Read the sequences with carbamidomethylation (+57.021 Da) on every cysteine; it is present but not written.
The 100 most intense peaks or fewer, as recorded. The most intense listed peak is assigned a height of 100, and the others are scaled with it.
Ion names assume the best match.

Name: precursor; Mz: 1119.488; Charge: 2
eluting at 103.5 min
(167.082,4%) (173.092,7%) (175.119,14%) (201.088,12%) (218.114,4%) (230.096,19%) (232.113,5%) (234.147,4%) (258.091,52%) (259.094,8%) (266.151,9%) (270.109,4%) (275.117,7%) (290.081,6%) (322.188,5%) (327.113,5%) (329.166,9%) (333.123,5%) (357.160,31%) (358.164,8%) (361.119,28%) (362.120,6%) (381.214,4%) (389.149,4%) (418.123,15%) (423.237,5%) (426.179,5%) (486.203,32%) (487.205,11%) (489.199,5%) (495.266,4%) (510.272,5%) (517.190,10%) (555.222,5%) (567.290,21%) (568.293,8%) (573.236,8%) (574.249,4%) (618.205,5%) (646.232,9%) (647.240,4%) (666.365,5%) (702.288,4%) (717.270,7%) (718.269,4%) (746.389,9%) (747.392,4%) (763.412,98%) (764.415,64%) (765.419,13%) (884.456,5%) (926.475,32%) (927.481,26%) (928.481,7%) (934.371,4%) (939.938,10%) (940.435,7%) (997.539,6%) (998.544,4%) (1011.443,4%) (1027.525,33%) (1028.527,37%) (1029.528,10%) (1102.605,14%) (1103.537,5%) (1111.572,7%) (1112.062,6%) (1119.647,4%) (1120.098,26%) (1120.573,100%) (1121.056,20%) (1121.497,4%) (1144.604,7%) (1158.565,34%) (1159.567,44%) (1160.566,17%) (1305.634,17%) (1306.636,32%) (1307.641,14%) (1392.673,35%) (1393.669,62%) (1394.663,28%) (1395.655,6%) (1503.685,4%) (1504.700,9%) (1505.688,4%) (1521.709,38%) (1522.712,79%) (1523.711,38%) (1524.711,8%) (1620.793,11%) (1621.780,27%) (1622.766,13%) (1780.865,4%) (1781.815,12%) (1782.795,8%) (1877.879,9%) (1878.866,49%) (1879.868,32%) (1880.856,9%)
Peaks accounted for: 175.119 -> y1 +R, 322.188 -> y2 +F, 423.237 -> y3 +T, 510.272 -> y4 +S, 567.290 -> y5 +G, 666.365 -> y6 +V, 763.412 -> y7 +P, 926.475 -> y8 +Y, 1027.525 -> y9 +T, 1158.565 -> y10 +M, 1305.634 -> y11 +F, 1392.673 -> y12 +S, 1521.709 -> y13 +E, 1620.793 -> y14 +V, 1877.879 -> y16 +PC, 201.088 -> b2 +AE, 361.119 -> b3 +C, 618.205 -> b5 +PC, 717.270 -> b6 +V, 746.389 -> y7-NH3, 1503.685 -> y13-H2O, 173.092 -> a2, 333.123 -> a3, 357.160 -> internal PCV, 389.149 -> internal CVE, 418.123 -> internal CPC, 486.203 -> internal PCVE, 517.190 -> internal CPCV, 573.236 -> internal PCVES, 358.164 -> internal PCV M+1, 362.120 -> b3 M+1, 487.205 -> internal PCVE M+1, 568.293 -> y5 M+1, 718.269 -> b6 M+1, 747.392 -> y7-NH3 M+1, 764.415 -> y7 M+1, 765.419 -> y7 M+2, 927.481 -> y8 M+1, 928.481 -> y8 M+2, 1028.527 -> y9 M+1, 1029.528 -> y9 M+2, 1159.567 -> y10 M+1, 1160.566 -> y10 M+2
ID: AECPCVESFMTYPVGSTFR
Estimated confidence: 99%
Elemental formula: C97H144N24O31S3 | Calculated monoisotopic mass: 2236.9591 Da | Cleavages seen: 16 of 18 | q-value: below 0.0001 | Source protein: Hemocytin (P98092) | Organism: Bombyx mori | Residues the ladder does not order: A1-E2, P4-C5

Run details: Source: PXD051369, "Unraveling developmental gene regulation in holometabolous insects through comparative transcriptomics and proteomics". The sample derives from Bombyx mori. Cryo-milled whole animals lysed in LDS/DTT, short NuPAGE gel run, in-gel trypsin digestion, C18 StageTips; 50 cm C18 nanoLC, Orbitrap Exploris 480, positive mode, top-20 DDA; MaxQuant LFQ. Recorded for this sample: material: whole animal; time: pupa, day 3 post-pupation; stage: pupa. The protease here was trypsin. Peptides were fragmented with HCD and the spectra were recorded on Orbitrap Exploris 480.